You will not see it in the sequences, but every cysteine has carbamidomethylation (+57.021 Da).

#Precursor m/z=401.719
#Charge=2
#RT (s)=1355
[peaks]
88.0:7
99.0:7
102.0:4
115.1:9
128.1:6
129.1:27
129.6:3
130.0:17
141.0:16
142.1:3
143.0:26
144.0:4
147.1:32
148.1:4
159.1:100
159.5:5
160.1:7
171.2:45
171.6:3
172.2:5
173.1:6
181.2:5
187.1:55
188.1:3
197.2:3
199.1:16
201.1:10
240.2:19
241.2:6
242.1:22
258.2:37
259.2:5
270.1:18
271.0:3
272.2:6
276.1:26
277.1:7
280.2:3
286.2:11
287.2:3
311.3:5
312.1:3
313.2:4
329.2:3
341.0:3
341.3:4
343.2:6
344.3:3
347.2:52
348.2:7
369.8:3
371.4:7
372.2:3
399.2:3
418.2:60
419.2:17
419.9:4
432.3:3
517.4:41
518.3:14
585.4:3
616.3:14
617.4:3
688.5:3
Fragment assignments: y(1) +K = 147.1; y(2) +E = 276.1; y(3) +A = 347.2; y(4) +A = 418.2; y(5) +V = 517.4; y(6) +V = 616.3; b(2) +DA = 187.1; b(3) +V = 286.2; y(1)-H2O = 129.1; y(3)-H2O = 329.2; a(1) = 88.0; a(2) = 159.1; a(3) = 258.2; y(4) iso1 = 419.2; y(5) iso1 = 518.3; y(6) iso1 = 617.4
Assignment: DAVVAAEK 0.99
Molecular formula: C34H59N9O13 | Calculated monoisotopic mass: 801.4232 Da | Cleavages seen: 6 of 7 | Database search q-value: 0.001 | Protein: Plastid lipid-associated protein/fibrillin conserved domain-containing protein (CHLRE_07g325736v5, A0A2K3DJF7) | Position in protein: 507-514 | Taxon: Chlamydomonas reinhardtii

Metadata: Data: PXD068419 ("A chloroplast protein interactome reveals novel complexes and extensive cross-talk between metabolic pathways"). The sample derives from Chlamydomonas reinhardtii. Experimental condition: material: cells; genotype: expressing Venus-3xFLAG-tagged chloroplast protein; treatment: anti-FLAG affinity purification; medium: TP medium, air bubbling, 150 umol photons m-2 s-1 light; extract: FLAG pull-down eluate, in-gel tryptic digest. The protein sample was treated with trypsin for digestion. The experiment used Orbitrap Fusion Lumos as its mass spectrometer. Expect fragment mass errors of up to 0.5 m/z.